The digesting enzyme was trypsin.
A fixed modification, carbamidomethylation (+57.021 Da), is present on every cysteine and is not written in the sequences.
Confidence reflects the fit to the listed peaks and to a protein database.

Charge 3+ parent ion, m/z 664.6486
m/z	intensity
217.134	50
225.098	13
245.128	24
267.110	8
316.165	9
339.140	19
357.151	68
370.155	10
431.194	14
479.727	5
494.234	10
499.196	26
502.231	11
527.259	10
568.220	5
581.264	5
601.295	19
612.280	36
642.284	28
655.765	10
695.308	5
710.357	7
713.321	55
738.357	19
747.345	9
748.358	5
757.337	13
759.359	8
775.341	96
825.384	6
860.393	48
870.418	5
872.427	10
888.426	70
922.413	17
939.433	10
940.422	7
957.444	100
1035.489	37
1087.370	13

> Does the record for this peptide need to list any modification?
No, nothing to report.

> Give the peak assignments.
y(3) +HSN 357.15
y(5) +AV 527.26
y(6) +D 642.28
y(7) +A 713.32
y(8) +F 860.39
y(9) +P 957.44
b(3) +TMH 370.16
b(4) +E 499.20
b(5) +L 612.28
b(6) +Y 775.34
b(7) +L 888.43
b(8) +F 1035.49
y(3)-H2O 339.14
y(7)-H2O 695.31
y(9)-H2O 939.43
y(9)-NH3 940.42
b(6)-H2O 757.34
b(7)-H2O 870.42
a(6) 747.35
FP-CO internal 217.13
HS internal 225.10
FP internal 245.13
HE internal 267.11
PFA internal 316.17
PFAD internal 431.19
PFADA internal 502.23
PFADAV internal 601.30

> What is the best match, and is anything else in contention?
TMHELYLFPFADAVHSN (0.99)

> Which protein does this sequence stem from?
Beta-glucosidase cel3A (SMACR_05638, A0A8S8ZIP8), residues 205 to 221.

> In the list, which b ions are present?
b3, b4, b5, b6, b7 and b8.